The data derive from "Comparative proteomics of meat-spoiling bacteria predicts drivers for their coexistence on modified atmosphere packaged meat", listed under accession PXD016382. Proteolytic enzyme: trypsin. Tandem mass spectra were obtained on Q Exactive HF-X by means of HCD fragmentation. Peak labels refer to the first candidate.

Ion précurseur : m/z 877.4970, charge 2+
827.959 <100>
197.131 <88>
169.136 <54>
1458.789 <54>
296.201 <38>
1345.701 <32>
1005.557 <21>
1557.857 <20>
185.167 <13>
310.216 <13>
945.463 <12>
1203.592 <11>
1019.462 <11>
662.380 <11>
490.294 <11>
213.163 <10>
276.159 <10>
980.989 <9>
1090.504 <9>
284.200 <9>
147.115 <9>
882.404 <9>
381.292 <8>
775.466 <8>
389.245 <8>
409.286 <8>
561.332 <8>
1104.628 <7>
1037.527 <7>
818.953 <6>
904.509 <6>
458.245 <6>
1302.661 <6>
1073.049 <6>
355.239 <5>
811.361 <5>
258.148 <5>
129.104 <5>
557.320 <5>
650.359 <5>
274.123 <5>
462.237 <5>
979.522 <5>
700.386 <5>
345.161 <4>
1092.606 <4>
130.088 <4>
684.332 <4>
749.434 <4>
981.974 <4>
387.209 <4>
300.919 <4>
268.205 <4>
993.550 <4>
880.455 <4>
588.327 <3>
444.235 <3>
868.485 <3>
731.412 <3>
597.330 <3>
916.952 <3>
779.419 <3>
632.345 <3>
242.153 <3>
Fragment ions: 827.959 -> y16++ | 197.131 -> b2 | 169.136 -> a2 | 1458.789 -> y14 | 296.201 -> b3 | 1345.701 -> y13 | 1005.557 -> y9 | 1557.857 -> y15 | 185.167 -> int. VI-CO | 310.216 -> int. PVI | 662.380 -> y6 | 490.294 -> y4 | 213.163 -> int. VI | 276.159 -> y2 | 147.115 -> y1 | 381.292 -> a4 | 775.466 -> y7 | 389.245 -> y3 | 409.286 -> b4 | 561.332 -> y5 | 1104.628 -> y10 | 818.953 -> y16-H2O++ | 904.509 -> y8 | 258.148 -> y2-H2O | 129.104 -> y1-H2O | 650.359 -> b7 | 979.522 -> b10 | 1092.606 -> b11 | 130.088 -> y1-NH3 | 749.434 -> b8 | 268.205 -> a3 | 868.485 -> prec-H2O++ | 731.412 -> b8-H2O | 632.345 -> b7-H2O
Rank 1: VPVIDGS(-18.01)VTELTATLEK - low; or VPVID(-18.01)GSVTELTATLEK - low
Positional isomers that this scan does not fully resolve.
Precursor neutral mass: 1752.979 Da